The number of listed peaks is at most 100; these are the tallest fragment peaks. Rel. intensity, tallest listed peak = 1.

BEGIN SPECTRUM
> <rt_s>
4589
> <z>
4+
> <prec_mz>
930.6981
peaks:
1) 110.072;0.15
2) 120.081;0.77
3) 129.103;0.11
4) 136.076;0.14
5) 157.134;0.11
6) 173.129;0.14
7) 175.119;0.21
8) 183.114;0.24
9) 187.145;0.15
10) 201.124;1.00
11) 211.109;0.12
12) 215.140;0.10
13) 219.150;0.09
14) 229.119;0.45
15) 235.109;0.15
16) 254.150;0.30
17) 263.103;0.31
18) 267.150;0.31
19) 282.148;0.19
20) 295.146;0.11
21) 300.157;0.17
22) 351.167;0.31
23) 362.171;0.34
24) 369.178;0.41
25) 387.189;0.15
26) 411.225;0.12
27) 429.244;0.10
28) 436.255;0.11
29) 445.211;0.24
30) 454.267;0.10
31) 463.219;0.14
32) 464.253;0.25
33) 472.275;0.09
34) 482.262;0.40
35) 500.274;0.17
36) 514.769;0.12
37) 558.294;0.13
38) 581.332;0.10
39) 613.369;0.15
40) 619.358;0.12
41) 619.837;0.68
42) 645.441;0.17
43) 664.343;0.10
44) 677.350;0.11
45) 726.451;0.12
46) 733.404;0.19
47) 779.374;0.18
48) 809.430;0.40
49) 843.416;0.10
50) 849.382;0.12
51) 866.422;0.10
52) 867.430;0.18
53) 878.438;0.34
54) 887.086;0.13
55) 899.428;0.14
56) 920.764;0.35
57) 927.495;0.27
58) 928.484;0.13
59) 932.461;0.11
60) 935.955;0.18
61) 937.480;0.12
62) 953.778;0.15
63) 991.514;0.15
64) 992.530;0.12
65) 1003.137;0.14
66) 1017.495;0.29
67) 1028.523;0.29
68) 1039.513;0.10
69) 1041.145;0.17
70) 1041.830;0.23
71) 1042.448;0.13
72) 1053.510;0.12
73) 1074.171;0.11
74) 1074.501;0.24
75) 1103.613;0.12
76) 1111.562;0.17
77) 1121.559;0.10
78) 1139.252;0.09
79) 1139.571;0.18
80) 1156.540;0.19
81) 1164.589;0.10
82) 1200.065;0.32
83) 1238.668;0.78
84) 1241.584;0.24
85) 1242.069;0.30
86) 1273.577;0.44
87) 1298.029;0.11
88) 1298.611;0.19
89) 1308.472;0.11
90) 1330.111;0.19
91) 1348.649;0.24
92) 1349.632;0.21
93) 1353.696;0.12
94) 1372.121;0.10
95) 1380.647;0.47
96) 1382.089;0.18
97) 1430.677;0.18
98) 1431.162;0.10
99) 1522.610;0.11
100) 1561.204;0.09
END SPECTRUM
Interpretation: EVASLVDFVTIM(+15.99)SYDYHGHWDPITGHNSPLFR (99%)
Calculated monoisotopic mass: 3718.7515 Da; Error: +3.2 ppm; Cleavages seen: 21 of 31; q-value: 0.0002; From protein: chitinase (chia.1, Q7ZVF1); Protein positions: 200-231; Protein's organism: Danio rerio; Observed mass: 3718.763 Da
Annotation:
| m/z | ion |
|---|---|
| 110.072 | immonium H |
| 120.081 | immonium F |
| 136.076 | immonium Y |
| 175.119 | y1+ |
| 187.145 | internal TI-CO |
| 201.124 | a2+ |
| 211.109 | b2-H2O+ |
| 215.140 | internal TI |
| 229.119 | b2+ |
| 235.109 | internal DF-CO |
| 263.103 | internal DF |
| 282.148 | b3-H2O+ |
| 300.157 | b3+ |
| 362.171 | internal VDF |
| 369.178 | b4-H2O+ |
| 387.189 | b4+ |
| 463.219 | internal DFVT |
| 472.275 | a5+ |
| 482.262 | b5-H2O+ |
| 500.274 | b5+ |
| 514.769 | y9++ |
| 581.332 | b6-H2O+ |
| 619.358 | y5+ |
| 619.837 | y11++ |
| 677.350 | y12++ |
| 733.404 | y6+ |
| 843.416 | b8-H2O+ |
| 849.382 | y21+++ |
| 867.430 | y15++ |
| 887.086 | y22+++ |
| 920.764 | y23+++ |
| 927.495 | y8+ |
| 935.955 | y16++ |
| 953.778 | y24+++ |
| 1017.495 | y17++ |
| 1028.523 | y9+ |
| 1041.145 | y26+++ |
| 1074.171 | y27+++ |
| 1074.501 | y27+++ iso1 |
| 1156.540 | y19++ |
| 1200.065 | y20++ |
| 1238.668 | y11+ |
| 1273.577 | y21++ |
| 1330.111 | y22++ |
| 1353.696 | y12+ |
| 1372.121 | y23-NH3++ |
| 1380.647 | y23++ |
| 1561.204 | y26++ |

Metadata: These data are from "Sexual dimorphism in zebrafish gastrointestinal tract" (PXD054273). The sample originates from Danio rerio. The proteins were cleaved with trypsin. For these measurements the instrument was Q Exactive HF and fragmentation was done by HCD.